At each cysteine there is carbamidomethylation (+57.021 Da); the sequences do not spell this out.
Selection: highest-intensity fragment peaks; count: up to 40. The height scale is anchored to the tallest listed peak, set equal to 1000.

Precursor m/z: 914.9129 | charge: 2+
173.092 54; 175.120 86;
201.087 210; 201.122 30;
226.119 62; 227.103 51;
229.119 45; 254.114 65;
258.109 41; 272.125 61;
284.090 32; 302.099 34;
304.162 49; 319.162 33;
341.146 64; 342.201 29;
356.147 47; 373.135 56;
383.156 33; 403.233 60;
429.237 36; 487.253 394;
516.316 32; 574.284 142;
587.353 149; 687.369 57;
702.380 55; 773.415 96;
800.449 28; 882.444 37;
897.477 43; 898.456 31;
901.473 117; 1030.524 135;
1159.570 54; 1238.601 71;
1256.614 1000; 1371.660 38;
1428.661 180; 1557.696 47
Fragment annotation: {"1256.614": "y11", "201.087": "b2", "1428.661": "y13", "587.353": "y5", "1030.524": "y9", "901.473": "y8", "773.415": "y7", "175.120": "y1", "1238.601": "y11-H2O", "254.114": "b3-H2O", "272.125": "b3", "403.233": "y3", "373.135": "int. AEGD", "702.380": "y6", "173.092": "a2", "1159.570": "y10", "227.103": "int. PE", "304.162": "y2", "1557.696": "y14", "356.147": "int. PEE", "229.119": "int. VE", "258.109": "int. EQ", "302.099": "int. EGD", "383.156": "b4-H2O", "284.090": "int. EGD-H2O", "516.316": "y4", "201.122": "int. VE-CO", "342.201": "int. LVE"}
Leading candidate: EAAEGDPEEQADALVER [0.99]
Intensity explained: 75% | Backbone bonds with an ion: 14 of 16 | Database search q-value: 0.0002 | Species: Streptomyces rimosus | Observed mass: 1827.811 Da | Order taken from the database: E1-A2, G5-D6

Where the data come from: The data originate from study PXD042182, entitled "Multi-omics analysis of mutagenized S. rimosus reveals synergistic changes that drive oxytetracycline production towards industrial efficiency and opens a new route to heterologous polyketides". In terms of species, the sample is from Streptomyces rimosus subsp. rimosus. Conditions of this sample: material: cells. Cleaved with trypsin. MS used: Q Exactive HF. The software merged each recognised isotope cluster into one peak at charge 1.